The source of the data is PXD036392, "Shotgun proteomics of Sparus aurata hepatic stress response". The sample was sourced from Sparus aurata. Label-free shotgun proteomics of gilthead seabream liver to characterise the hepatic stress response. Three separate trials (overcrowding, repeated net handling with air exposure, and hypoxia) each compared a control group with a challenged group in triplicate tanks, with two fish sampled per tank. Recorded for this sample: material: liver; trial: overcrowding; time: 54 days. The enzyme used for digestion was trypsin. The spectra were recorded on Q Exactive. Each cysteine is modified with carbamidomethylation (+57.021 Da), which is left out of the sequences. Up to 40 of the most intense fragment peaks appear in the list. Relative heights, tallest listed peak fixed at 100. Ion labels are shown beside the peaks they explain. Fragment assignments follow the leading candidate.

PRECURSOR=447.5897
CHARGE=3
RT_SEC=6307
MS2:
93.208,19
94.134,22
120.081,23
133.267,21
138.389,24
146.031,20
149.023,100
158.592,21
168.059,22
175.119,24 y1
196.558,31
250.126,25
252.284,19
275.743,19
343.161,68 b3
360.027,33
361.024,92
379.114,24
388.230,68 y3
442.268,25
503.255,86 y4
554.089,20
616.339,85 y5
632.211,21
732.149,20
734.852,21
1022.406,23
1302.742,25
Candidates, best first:
1) LDNLVAVIDVNR - good
Modified residues: none
Formula: C58H101N17O19
Calculated mass: 1339.7460 Da
Cleavages seen: 5 of 11
Organism: Sparus aurata
Neutral mass: 1339.747 Da
Residues whose order the peaks leave open: L1-N3, L4-V7, V10-N11